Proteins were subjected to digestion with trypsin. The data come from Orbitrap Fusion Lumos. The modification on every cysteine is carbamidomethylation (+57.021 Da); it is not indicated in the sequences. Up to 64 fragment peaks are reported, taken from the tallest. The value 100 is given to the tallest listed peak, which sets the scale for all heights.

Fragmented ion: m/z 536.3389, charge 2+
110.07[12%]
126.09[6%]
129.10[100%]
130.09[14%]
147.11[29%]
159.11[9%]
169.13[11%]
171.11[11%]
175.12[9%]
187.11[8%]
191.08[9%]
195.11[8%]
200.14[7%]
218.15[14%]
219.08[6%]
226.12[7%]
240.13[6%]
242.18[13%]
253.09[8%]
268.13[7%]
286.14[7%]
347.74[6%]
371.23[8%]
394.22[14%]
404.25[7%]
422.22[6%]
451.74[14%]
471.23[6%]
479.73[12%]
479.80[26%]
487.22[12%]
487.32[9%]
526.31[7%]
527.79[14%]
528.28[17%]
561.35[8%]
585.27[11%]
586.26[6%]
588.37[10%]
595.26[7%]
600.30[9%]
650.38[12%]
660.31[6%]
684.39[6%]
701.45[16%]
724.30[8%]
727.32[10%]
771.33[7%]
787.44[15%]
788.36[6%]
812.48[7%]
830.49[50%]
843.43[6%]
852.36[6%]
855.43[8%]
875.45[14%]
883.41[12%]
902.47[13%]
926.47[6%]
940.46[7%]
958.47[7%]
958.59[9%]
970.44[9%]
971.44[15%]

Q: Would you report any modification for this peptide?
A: No, nothing to report.

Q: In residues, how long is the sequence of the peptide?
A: 9 residues long.

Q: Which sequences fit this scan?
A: IKELALKEK (prob. 0.99)

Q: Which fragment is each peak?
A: y(1)-H2O (129.10), y(1)-NH3 (130.09), y(1) (147.11), b(2) (242.18), b(3) (371.23), y(3) (404.25), y(8) 2+ (479.80), y(5) (588.37), y(6) (701.45), y(7)-H2O (812.48), y(7) (830.49), y(8) (958.59)

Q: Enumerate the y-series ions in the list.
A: y1, y3, y5, y6, y7 and y8.